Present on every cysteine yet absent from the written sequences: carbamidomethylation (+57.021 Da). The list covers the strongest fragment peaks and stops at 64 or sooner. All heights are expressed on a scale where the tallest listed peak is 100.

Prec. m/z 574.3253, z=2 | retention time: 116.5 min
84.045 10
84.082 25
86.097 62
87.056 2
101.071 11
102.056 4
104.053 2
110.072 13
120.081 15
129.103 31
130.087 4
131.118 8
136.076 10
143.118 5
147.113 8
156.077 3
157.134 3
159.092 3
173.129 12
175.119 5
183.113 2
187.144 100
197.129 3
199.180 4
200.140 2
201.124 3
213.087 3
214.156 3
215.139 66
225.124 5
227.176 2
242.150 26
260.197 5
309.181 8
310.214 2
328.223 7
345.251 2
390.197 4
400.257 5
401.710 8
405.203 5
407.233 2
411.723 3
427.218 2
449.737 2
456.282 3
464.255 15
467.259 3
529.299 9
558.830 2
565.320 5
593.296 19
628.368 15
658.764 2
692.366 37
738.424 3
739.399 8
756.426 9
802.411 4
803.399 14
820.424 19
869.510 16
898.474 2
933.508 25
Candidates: {"TLLQVEGM(ox)LK": 0.99}
Elemental formula: C50H90N12O16S | Monoisotopic mass: 1146.6318 Da | Intensity explained: 81% | Source protein: Circadian-associated transcriptional repressor (CIART, Q8N365) | Location: 180-189 | Protein's organism: Homo sapiens | Observed mass: 1146.636 Da
Fragment assignments: {"84.045": "imm(E-18)", "84.082": "imm(K-17)", "86.097": "imm(L/I)", "101.071": "imm(Q)", "102.056": "imm(E)", "104.053": "imm(M)", "129.103": "y1-18", "130.087": "y1-17", "147.113": "y1", "187.144": "a2", "197.129": "b2-18", "199.180": "internal LL-28", "214.156": "internal LQ-28", "215.139": "b2", "227.176": "internal LL", "242.150": "internal LQ", "260.197": "y2", "310.214": "b3-18", "328.223": "b3", "400.257": "y4-64", "401.710": "y7-18^2+", "407.233": "y3", "456.282": "b4", "464.255": "y4", "467.259": "y8^2+", "529.299": "y5-64", "565.320": "precursor-18^2+", "593.296": "y5", "628.368": "y6-64", "692.366": "y6", "756.426": "y7-64", "802.411": "y7-18", "803.399": "y7-17", "820.424": "y7", "869.510": "y8-64", "933.508": "y8"}

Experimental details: Sample from Homo sapiens. The sample: material: glioblastoma cell line cells. Dissociation method: HCD.